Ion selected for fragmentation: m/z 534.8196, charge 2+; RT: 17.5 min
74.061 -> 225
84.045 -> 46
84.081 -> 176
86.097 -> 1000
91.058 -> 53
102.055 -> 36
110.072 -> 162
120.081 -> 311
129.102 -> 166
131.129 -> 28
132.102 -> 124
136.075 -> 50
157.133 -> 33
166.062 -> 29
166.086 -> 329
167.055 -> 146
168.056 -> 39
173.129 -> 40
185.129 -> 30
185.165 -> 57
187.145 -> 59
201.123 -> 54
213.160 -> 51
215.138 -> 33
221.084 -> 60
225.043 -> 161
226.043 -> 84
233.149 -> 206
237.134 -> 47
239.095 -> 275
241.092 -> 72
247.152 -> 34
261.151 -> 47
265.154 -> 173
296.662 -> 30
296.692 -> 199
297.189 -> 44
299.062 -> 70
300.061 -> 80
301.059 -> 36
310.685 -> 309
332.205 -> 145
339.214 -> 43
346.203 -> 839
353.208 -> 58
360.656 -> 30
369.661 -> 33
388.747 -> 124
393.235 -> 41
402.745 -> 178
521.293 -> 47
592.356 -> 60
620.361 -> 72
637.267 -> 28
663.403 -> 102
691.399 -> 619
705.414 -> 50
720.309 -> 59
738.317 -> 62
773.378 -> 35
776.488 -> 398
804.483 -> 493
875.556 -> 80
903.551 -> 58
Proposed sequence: VHRQVAIVF (99%)
Formula: C50H81N15O11; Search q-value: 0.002; Neutral mass: 1067.625 Da; Stretches of unproven order: V1-H2
Ions assigned: immonium L/I at 86.097, b6(2+) at 346.203, b6 at 691.399, b7 at 804.483, a7 at 776.488, y1 at 166.086, immonium F at 120.081, b5(2+) at 310.685, b7(2+) at 402.745, y2 at 265.154, immonium H at 110.072, a6 at 663.403, a8 at 875.556, b5 at 620.361, b8 at 903.551, int IV-28 at 185.165, int IV at 213.160, b4(2+) at 261.151, b2 at 237.134, b4 at 521.293, immonium Q-17 at 84.045, b3 at 393.235, int AI-28 at 157.133, int AI at 185.129

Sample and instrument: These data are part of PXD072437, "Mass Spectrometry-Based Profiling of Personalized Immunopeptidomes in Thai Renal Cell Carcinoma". The sample analysed here came from Homo sapiens. Experimental condition: material: kidney tumour tissue; clinical group: renal cell carcinoma; extract: HLA class I immunopeptides (W6/32 immunoprecipitation); fraction: 4. Proteolytic digestion was not part of the sample preparation. Data acquired on Q Exactive HF.